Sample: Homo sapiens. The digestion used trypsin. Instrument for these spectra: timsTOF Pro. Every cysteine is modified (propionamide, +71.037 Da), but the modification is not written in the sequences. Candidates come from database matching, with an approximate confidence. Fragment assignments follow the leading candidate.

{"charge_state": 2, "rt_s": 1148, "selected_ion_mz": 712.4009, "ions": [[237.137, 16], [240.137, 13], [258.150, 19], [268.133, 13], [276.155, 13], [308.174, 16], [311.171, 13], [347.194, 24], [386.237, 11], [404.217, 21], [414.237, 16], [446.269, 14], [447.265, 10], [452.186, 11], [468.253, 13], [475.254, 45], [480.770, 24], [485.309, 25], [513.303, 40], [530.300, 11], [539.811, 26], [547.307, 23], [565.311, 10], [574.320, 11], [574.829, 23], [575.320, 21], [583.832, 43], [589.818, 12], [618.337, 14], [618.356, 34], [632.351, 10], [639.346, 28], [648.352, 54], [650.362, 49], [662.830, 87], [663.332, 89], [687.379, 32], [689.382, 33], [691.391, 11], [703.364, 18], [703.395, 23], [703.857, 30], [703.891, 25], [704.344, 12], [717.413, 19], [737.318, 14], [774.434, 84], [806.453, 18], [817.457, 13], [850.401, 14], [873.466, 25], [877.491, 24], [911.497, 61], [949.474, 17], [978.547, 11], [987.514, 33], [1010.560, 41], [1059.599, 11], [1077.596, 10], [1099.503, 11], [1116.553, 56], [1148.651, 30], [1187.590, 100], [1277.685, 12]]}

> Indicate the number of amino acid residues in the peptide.
Residue count: 14.

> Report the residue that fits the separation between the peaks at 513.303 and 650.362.
The gap amounts to 137.059; the matching residue is histidine (H) at residue mass 137.059.

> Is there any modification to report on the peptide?
None to report.

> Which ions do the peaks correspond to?
276.155 y2; 347.194 y3; 446.269 y4; 547.307 y5; 618.337 y6; 717.413 y7; 774.434 y8; 911.497 y9; 1010.560 y10; 583.832 y12++; 648.352 y13++; 414.237 b4; 513.303 b5; 650.362 b6; 806.453 b8; 877.491 b9; 978.547 b10; 1077.596 b11; 1148.651 b12; 574.829 b12++; 1277.685 b13; 639.346 b13++; 575.320 y12-NH3++; 240.137 b2-H2O; 632.351 b6-H2O; 689.382 b7-H2O; 480.770 b10-H2O++; 1059.599 b11-H2O; 530.300 b11-H2O++; 386.237 a4; 485.309 a5; 703.395 precursor-H2O++; 703.891 precursor-NH3++; 237.137 VH internal

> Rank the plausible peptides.
KEGVVHGVATVAEK
Estimated probability: 99%

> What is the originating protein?
Alpha-synuclein (SNCA, P37840), residues 45 to 58.